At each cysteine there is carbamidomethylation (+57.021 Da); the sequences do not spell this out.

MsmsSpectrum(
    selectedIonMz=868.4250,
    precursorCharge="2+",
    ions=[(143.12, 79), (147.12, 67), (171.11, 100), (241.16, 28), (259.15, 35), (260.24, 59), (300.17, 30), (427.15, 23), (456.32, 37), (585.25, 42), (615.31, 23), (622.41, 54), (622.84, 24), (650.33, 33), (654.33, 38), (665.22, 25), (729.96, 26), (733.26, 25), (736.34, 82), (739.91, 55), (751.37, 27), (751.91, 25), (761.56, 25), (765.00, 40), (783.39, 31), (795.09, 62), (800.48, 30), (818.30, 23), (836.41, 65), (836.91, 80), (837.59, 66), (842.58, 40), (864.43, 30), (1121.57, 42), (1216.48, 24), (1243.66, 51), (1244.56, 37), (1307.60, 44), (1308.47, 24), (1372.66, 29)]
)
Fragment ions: 147.12 (y1 +K), 260.24 (y2 +I), 864.43 (y7), 1121.57 (y9 +EQ), 1307.60 (y11 +GE), 654.33 (y11^2), 783.39 (y13^2 +EE), 171.11 (b2 +GL), 300.17 (b3 +E), 615.31 (b6 +EGE), 1216.48 (b11), 729.96 (b13-H2O^2), 143.12 (a2), 1308.47 (y11 isotope)
Putative peptide: GLEEGEEQSKEM[+15.9949]LIK (high)
Calculated mass: 1734.8346 Da; Mass error: +0.5 ppm; Share of listed intensity explained: 37%; Cleavages seen: 8 of 14; Stretches of unproven order: G1-L2, G5-E6, E7-Q8, S9-E11, M12-L13

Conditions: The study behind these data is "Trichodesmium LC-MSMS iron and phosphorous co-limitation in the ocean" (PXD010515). In terms of species, the sample is from Trichodesmium erythraeum IMS101. Sample details: strain: IMS101. Enzymatic digestion was performed using trypsin. Acquisition was done on Orbitrap Fusion. Fragment masses are of low resolution, good to about 0.5 m/z.